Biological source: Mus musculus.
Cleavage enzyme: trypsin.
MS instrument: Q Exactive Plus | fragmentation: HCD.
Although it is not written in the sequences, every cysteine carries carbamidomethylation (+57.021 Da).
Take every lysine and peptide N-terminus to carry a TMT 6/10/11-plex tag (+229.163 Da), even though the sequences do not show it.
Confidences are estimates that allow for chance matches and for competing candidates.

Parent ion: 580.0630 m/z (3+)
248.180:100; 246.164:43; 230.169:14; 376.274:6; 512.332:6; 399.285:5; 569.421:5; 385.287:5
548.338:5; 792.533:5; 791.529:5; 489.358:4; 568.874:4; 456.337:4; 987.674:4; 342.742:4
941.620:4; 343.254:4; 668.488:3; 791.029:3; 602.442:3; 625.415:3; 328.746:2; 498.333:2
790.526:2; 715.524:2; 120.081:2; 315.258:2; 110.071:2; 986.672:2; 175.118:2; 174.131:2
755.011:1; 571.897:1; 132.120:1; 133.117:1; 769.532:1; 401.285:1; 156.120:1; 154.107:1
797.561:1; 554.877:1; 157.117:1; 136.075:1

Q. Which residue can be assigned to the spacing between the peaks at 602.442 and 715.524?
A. They sit 113.082 apart, and that matches leucine or isoleucine (L/I) (residue mass 113.084).

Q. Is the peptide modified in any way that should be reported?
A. Nope.

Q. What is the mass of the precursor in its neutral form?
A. It comes to 1737.167 Da, via (m/z − 1.00728) × 3.

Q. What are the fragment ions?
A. 376.274: y1+ +K | 489.358: y2+ +L | 602.442: y3+ +L | 715.524: y4+ +L | 941.620: y6+ +PE | 342.742: b2++ +PK | 797.561: b3+ +L | 399.285: b3++ | 512.332: b5++ +PE | 568.874: b6++ +L | 625.415: b7++ +L | 230.169: cleaved tag

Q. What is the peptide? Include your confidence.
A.
- PKLPELLLK, very high

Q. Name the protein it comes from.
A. Acetyl-CoA carboxylase 1 (Acaca, Q5SWU9), residues 215 to 223.

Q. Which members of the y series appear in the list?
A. y1, y2, y3, y4 and y6.